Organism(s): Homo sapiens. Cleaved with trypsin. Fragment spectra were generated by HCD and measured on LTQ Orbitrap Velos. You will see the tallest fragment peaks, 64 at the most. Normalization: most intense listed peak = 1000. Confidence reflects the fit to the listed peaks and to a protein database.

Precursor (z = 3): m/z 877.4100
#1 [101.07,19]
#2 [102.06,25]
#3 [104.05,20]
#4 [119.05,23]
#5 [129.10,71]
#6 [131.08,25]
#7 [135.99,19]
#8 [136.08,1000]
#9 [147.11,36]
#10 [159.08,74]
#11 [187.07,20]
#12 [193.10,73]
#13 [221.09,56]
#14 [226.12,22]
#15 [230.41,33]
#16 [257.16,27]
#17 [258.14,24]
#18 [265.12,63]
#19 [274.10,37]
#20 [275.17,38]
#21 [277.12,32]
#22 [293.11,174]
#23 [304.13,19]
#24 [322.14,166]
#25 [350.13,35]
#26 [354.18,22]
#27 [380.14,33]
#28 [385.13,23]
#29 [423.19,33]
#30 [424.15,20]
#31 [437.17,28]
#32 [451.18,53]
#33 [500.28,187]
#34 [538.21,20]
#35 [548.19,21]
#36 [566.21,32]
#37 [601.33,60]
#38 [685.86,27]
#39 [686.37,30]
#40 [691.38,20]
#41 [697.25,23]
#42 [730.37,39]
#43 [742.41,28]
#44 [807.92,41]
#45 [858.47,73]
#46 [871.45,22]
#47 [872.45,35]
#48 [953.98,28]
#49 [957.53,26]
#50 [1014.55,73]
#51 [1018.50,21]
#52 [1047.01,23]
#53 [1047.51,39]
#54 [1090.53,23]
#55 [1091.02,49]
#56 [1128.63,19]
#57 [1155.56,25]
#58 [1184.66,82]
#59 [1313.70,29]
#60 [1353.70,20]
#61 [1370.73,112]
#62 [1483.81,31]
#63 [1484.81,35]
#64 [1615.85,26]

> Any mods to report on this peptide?
No modification to report.

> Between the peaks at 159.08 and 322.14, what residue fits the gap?
Taking the difference yields 163.06, in agreement with tyrosine (Y), residue mass 163.06.

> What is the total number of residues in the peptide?
It contains 24 residues.

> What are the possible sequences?
TGYESGEYEMLGEGLGVKETPQQK (0.99)

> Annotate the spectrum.
147.11: y1 | 275.17: y2 | 500.28: y4 | 601.33: y5 | 730.37: y6 | 858.47: y7 | 957.53: y8 | 1014.55: y9 | 1184.66: y11 | 1313.70: y12 | 1370.73: y13 | 685.86: y13++ | 1483.81: y14 | 742.41: y14++ | 807.92: y15++ | 872.45: y16++ | 953.98: y17++ | 1018.50: y18++ | 1047.01: y19++ | 1090.53: y20++ | 159.08: b2 | 322.14: b3 | 451.18: b4 | 538.21: b5 | 129.10: y1-H2O | 257.16: y2-H2O | 258.14: y2-NH3 | 1353.70: y13-NH3 | 304.13: b3-H2O | 131.08: a2 | 423.19: a4 | 187.07: int. GE | 193.10: int. GY-CO | 221.09: int. GY | 226.12: int. PQ | 265.12: int. YE-CO | 274.10: int. ESG | 293.11: int. YE | 350.13: int. GYE | 354.18: int. PQQ | 380.14: int. YES | 424.15: int. YEM | 437.17: int. GYES | 101.07: immonium Q | 102.06: immonium E | 104.05: immonium M | 136.08: immonium Y | 686.37: y13++ iso1 | 1047.51: y19++ iso1 | 1091.02: y20++ iso1 | 1484.81: y14 iso1